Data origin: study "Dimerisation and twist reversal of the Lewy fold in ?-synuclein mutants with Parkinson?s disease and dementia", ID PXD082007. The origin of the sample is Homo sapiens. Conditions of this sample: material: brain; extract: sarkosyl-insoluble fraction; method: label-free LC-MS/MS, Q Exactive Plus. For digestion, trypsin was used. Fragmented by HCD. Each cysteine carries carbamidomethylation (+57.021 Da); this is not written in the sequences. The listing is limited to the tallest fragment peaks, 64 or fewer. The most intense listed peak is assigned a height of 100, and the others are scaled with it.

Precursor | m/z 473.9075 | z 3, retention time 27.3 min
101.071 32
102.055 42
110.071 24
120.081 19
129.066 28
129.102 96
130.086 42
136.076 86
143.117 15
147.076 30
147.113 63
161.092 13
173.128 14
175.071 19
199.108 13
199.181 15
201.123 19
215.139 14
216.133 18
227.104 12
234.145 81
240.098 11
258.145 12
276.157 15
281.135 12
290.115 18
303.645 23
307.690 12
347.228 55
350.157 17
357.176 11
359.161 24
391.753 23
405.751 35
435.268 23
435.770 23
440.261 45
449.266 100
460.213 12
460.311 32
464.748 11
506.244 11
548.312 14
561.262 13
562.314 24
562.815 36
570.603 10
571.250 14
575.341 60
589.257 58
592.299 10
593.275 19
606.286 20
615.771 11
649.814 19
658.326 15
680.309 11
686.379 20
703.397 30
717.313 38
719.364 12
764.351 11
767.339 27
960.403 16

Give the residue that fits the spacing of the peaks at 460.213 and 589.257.
Spacing 129.044 -> glutamate (E), residue mass 129.043.

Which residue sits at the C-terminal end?
Lysine [K].

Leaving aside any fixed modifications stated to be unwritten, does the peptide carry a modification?
No, nothing to report.

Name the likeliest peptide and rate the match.
SSREEQQDILSK
Confidence: near certain, 99%
Lower-ranked matches: none

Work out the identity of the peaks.
129.102  y1-H2O
234.145  y2
147.113  y1
575.341  y5
589.257  b5
347.228  y3
130.086  y1-NH3
102.055  immonium E
717.313  b6
460.311  y4
101.071  immonium Q
147.076  a2
703.397  y6
359.161  b6^2+
175.071  b2
216.133  y2-H2O
350.157  b6-H2O^2+
960.403  b8
658.326  y11-NH3^2+
571.250  b5-H2O
561.262  a5
460.213  b4
357.176  internal QDI